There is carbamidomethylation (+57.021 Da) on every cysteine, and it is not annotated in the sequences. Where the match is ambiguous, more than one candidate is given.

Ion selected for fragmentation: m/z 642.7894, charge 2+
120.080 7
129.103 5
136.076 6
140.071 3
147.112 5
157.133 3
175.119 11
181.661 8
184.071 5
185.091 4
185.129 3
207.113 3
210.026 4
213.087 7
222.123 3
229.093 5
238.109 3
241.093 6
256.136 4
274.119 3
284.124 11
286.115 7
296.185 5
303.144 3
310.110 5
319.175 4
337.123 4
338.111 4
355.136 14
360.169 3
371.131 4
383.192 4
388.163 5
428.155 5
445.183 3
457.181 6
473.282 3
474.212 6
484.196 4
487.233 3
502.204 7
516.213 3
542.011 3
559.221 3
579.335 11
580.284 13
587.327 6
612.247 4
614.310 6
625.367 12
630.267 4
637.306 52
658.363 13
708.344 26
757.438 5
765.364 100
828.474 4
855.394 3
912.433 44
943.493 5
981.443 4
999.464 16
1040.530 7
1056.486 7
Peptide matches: {"MQM(ox)LQDEFAR": "40%", "M(ox)QMLQDEFAR": "35%", "something unlisted": "25%"}
Localization is not certain.
Fragment annotation (first sequence): y1+ at 175.12, y5+ at 637.31, y6+ at 765.36, b5-H2O+ at 630.27, immonium F at 120.08

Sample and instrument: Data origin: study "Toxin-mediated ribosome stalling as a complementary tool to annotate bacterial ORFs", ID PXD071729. Derived from Mycobacterium tuberculosis H37Rv. Enzyme: trypsin. MS/MS acquired on Orbitrap Eclipse.